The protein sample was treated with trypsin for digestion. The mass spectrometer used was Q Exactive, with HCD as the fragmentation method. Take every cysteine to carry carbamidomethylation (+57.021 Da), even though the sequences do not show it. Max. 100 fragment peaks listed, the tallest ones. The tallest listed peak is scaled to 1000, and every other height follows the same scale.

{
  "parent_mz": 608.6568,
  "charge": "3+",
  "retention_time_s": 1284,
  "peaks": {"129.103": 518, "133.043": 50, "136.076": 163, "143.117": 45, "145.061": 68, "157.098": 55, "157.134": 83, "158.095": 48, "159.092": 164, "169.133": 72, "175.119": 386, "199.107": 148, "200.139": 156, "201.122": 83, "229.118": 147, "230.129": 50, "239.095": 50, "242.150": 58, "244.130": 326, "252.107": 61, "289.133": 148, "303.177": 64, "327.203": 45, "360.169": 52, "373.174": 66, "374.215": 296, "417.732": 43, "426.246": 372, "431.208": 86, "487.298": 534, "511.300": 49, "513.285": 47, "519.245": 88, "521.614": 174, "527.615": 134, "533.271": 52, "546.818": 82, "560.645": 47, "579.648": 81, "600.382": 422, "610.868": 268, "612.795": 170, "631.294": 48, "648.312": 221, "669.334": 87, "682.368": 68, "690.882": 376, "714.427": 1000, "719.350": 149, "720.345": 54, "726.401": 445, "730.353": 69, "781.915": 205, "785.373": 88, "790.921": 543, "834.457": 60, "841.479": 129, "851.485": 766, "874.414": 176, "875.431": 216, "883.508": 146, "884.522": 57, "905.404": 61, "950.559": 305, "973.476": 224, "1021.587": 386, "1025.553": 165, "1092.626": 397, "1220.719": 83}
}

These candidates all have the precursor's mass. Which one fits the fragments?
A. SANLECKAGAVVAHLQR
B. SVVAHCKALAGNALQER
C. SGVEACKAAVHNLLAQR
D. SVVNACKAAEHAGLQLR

Option C, SGVEACKAAVHNLLAQR. Matches among the b and y ions: 6 for A, 1 for B, 25 for C and 3 for D.

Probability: 99%
Matched peaks: 714.427 [y6+], 851.485 [y7+], 790.921 [y14++], 487.298 [y4+], 129.103 [int GV-CO], 726.401 [y13++], 600.382 [y5+], 1092.626 [y10+], 1021.587 [y9+], 175.119 [y1+], 690.882 [y12++], 426.246 [y7++], 244.130 [b3+], 950.559 [y8+], 374.215 [y3+], 610.868 [y11++], 973.476 [b10+], 781.915 [y14-H2O++], 874.414 [b9+], 612.795 [b12++], 200.139 [int KA], 289.133 [int CK], 229.118 [int VE], 527.615 [y14+++], 785.373 [b8-H2O+], 669.334 [b13++], 431.208 [int ACKA], 1220.719 [y11+], 201.122 [int VE-CO], 546.818 [y10++], 579.648 [y16+++], 682.368 [y12-NH3++], 145.061 [b2+], 373.174 [b4+], 303.177 [y2+], 252.107 [int HN], 834.457 [y7-NH3+], 242.150 [int AAV], 157.098 [int GV], 360.169 [int ACK], 133.043 [imm. C(cam)], 511.300 [y9++], 158.095 [y1-NH3+], 417.732 [y7-NH3++]